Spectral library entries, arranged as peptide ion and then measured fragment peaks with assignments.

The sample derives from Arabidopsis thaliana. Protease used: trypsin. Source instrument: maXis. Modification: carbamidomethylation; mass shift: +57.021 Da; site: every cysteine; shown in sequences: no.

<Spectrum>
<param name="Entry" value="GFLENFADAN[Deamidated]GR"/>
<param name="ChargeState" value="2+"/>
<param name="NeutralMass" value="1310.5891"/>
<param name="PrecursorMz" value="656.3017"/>
<mz_array>215.14 230.11 232.14 234.12 243.14 254.15 262.12 276.15 286.14 300.16 301.11 315.16 318.18 329.16 347.17 357.18 358.74 364.16 371.12 373.14 385.15 386.20 388.21 402.21 418.21 429.22 446.72 484.26 493.23 493.29 516.24 526.23 533.23 544.24 569.35 575.32 597.34 604.27 606.33 629.31 634.29 643.30 659.39 663.34 688.41 709.46 737.38 747.40 751.34 775.41 811.41 844.45 845.45 846.43 848.36 865.38 879.49 951.49 976.41 985.58 992.49 994.42 1081.52 1107.51</mz_array>
<intensity_array>16.7 7.4 69.9 7.6 12.8 7.4 7.4 10.1 9.7 7.9 8.8 7.5 14.2 9.9 21.0 15.1 7.3 9.4 7.2 8.3 9.6 13.3 7.7 8.1 68.2 7.8 7.6 8.1 22.5 10.3 7.7 7.6 18.2 27.9 8.4 9.1 9.8 100.0 8.8 10.5 7.4 7.7 52.3 12.8 7.6 8.1 8.6 12.2 59.2 12.1 13.8 9.8 17.5 9.3 14.6 92.9 16.4 12.7 20.8 16.2 7.4 56.1 13.1 10.1</intensity_array>
<label>"LE-28 internal" "" "y2" "NF-28 internal" "LE internal" "" "NF internal" "" "" "" "" "" "b3" "y3-18" "y3" "LEN internal" "" "" "" "" "" "" "" "" "y4" "b4-18" "" "" "" "" "" "" "y5" "b5-17" "" "" "" "y6" "" "" "" "" "" "" "" "" "" "" "y7" "" "" "" "" "" "y8-17" "y8" "" "" "y9-18" "" "" "y9" "" "y10"</label>
</Spectrum>
Confidence: very strong, 99%